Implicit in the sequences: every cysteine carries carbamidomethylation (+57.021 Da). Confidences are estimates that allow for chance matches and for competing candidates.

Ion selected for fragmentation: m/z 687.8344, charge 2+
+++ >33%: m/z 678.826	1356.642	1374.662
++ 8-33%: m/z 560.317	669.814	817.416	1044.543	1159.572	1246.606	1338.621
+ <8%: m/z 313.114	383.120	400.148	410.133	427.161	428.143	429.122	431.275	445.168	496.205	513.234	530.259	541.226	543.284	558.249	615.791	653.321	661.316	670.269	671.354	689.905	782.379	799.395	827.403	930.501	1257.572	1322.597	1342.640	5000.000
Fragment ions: 431.275 = y3, 560.317 = y4, 817.416 = y6, 930.501 = y7, 1044.543 = y8, 1159.572 = y9, 1246.606 = y10, 445.168 = b4, 558.249 = b5, 543.284 = y4-NH3, 671.354 = y5-NH3, 313.114 = b3-H2O, 427.161 = b4-H2O, 428.143 = b4-NH3, 541.226 = b5-NH3, 670.269 = b6-NH3, 530.259 = a5, 678.826 = precursor-H2O++, 1374.662 = precursor
Suggested sequence: QSDNIEQEQKR (confidence 99%)
PTMs: none
Share of listed intensity explained: 57%
Bonds covered: 7 of 10

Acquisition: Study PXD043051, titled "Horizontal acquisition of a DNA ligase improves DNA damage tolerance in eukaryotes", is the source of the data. Species of origin: Adineta vaga. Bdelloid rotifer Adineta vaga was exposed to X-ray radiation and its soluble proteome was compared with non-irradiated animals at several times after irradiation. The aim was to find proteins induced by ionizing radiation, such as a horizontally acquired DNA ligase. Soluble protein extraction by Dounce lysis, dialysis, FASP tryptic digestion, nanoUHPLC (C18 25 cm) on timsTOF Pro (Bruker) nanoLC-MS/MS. Recorded for this sample: material: whole animal soluble protein extract. Protease used: trypsin. Measurements were performed with timsTOF Pro as the instrument.